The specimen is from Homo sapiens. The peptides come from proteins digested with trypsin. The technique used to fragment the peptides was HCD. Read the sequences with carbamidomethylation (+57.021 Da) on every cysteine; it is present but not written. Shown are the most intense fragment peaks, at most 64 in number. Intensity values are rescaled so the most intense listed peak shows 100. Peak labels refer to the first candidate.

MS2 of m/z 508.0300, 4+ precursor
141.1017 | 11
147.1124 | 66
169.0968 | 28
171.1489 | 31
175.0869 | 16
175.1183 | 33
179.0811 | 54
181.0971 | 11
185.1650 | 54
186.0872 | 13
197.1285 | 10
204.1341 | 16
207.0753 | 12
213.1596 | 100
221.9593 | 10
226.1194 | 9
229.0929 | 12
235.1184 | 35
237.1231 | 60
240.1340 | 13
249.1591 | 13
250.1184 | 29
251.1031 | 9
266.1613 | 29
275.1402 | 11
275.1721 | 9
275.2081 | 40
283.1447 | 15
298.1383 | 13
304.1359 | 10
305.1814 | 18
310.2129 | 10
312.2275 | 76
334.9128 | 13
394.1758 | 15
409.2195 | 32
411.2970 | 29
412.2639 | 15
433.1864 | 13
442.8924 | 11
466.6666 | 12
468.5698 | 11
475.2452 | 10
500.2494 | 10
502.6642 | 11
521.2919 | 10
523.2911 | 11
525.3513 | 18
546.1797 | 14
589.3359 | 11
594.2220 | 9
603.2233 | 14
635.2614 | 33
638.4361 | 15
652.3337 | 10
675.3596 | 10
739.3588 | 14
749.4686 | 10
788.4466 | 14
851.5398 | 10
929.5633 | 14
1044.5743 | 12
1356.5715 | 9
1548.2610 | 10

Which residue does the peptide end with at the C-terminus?
The residue is lysine (K).

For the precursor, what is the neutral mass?
Take the m/z, subtract 1.00728, multiply what remains by 4, and you get 2028.091 Da.

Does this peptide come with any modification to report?
No.

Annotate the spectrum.
* 147.1124 = y1
* 275.2081 = y2
* 412.2639 = y3
* 525.3513 = y4
* 638.4361 = y5
* 929.5633 = y7
* 1044.5743 = y8
* 213.1596 = b2
* 312.2275 = b3
* 411.2970 = b4
* 749.4686 = y6-17
* 185.1650 = a2
* 298.1383 = int PAE

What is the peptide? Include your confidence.
VLVVPAENYDYQILHKK - fairly high

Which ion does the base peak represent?
m/z 213.1596 is due to b2, that is, the first 2 residues (VL), charge 1+.